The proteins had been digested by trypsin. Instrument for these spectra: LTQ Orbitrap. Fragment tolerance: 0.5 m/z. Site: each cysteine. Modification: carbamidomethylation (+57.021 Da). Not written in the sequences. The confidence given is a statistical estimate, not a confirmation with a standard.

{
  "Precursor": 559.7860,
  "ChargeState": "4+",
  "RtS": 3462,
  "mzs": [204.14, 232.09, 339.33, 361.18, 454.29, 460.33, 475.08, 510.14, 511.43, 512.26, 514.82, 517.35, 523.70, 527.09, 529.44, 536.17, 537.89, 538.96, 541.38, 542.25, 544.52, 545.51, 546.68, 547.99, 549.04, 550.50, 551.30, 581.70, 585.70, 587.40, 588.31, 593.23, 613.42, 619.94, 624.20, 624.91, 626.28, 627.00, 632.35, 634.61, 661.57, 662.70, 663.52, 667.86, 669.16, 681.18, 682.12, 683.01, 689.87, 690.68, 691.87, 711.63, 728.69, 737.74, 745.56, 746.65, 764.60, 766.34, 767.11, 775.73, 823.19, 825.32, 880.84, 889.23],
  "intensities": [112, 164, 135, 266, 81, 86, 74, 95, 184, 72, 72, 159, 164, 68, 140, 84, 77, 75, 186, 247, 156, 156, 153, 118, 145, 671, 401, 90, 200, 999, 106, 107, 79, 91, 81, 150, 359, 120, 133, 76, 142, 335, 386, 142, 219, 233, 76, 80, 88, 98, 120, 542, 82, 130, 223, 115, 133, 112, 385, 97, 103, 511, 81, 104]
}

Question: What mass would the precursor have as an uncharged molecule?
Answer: First m/z − 1.00728, then × 4: 2235.115 Da.

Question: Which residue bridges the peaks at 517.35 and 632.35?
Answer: The residue mass of aspartate (D) is 115.03, which matches the gap of 115.00.

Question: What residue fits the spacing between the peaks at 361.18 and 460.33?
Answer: For a gap of 99.15, the match is valine (V), with residue mass 99.07.

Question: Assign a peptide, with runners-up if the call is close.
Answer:
1) CAEVQVQGPHGQSIIDHLNK(+6): almost certain

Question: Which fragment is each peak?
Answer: y4 = 517.35 | y5 +D = 632.35 | y6 +I = 745.56 | y11²⁺ = 634.61 | y12²⁺ +P = 683.01 | y13²⁺ +G = 711.63 | y14²⁺ +Q = 775.73 | y15²⁺ +V = 825.32 | y15³⁺ = 550.50 | y16²⁺ +Q = 889.23 | y17³⁺ +V = 626.28 | b2 +CA = 232.09 | b3 +E = 361.18 | b4 +V = 460.33 | b13²⁺ = 689.87 | a2 = 204.14

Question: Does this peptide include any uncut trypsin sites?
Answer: No, none.

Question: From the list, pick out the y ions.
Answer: y4, y5, y6, y11, y12, y13, y14, y15, y16 and y17.

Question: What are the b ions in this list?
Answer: b2, b3, b4 and b13.

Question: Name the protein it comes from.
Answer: Translation machinery-associated protein 64 (TMA64, Q04600), residues 526 to 545.